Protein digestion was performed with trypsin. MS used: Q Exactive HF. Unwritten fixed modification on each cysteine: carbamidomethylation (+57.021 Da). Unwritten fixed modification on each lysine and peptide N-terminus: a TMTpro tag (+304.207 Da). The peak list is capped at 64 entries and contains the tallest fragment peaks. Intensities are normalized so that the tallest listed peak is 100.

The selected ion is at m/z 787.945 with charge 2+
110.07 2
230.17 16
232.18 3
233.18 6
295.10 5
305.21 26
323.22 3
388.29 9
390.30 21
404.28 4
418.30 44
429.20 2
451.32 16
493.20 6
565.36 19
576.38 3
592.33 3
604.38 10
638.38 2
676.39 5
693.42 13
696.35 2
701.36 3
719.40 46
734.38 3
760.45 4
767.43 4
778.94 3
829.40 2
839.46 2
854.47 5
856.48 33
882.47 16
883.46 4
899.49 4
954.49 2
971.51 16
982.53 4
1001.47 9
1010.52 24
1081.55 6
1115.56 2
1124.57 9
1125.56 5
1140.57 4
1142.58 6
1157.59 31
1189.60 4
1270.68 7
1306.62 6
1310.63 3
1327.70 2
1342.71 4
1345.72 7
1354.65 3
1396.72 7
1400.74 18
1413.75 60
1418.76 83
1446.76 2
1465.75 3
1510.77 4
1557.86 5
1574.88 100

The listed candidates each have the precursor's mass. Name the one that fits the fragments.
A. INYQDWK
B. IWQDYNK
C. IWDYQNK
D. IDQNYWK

The answer is C. The b and y ion matches total 4 for A, 8 for B, 12 for C and 4 for D.

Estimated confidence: 99%
Annotation: 1574.88 parent, 719.40 b3, 418.30 b1, 856.48 y4, 1157.59 y6, 305.21 intact tag, 1010.52 b5, 390.30 a1, 565.36 y2, 882.47 b4, 451.32 y1, 971.51 y5, 693.42 y3, 604.38 b2, 1124.57 b6, 854.47 a4, 676.39 y3-NH3, 1140.57 y6-NH3, 982.53 a5, 576.38 a2, 778.94 parent-H2O(2+), 839.46 y4-NH3, 954.49 y5-NH3